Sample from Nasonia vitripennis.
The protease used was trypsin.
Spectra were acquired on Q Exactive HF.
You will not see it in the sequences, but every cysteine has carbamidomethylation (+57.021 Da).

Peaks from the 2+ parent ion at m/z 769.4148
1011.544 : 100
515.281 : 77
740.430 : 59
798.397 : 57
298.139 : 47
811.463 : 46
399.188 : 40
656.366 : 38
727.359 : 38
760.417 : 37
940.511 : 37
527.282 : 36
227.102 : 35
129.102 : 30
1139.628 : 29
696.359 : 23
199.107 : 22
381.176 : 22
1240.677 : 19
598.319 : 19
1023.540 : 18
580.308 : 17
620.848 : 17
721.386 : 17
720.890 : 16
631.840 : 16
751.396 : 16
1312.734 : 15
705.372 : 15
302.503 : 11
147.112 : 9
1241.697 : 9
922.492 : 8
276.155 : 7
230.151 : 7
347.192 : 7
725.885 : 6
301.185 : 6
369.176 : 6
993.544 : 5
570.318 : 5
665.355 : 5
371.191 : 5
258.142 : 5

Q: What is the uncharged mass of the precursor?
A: 1536.815 Da, calculated as (m/z − 1.00728) × 2.

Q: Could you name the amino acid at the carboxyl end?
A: K = lysine.

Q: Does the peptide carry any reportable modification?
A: No, nothing to report.

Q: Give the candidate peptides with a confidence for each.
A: PEATKAEAPKPAAEK (prob. 0.99)

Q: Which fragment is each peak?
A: 129.10 is y1-H2O, 147.11 is y1, 199.11 is a2, 227.10 is b2, 230.15 is internal TK, 258.14 is y2-H2O, 276.16 is y2, 298.14 is b3, 301.19 is internal ATK, 347.19 is y3, 369.18 is internal AEAP, 371.19 is a4, 381.18 is b4-H2O, 399.19 is b4, 515.28 is y5, 527.28 is b5, 570.32 is y11^2, 580.31 is b6-H2O, 598.32 is b6, 620.85 is y12^2, 631.84 is b13^2, 656.37 is y13^2, 696.36 is b14^2, 720.89 is y14^2, 721.39 is y14^2 13C, 727.36 is b7, 740.43 is y7, 760.42 is precursor-H2O^2, 798.40 is b8, 811.46 is y8, 922.49 is y9-H2O, 940.51 is y9, 993.54 is y10-H2O, 1011.54 is y10, 1023.54 is b10, 1139.63 is y11, 1240.68 is y12

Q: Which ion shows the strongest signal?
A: m/z 1011.544 represents y10, namely the last 10 residues (AEAPKPAAEK), charge 1+.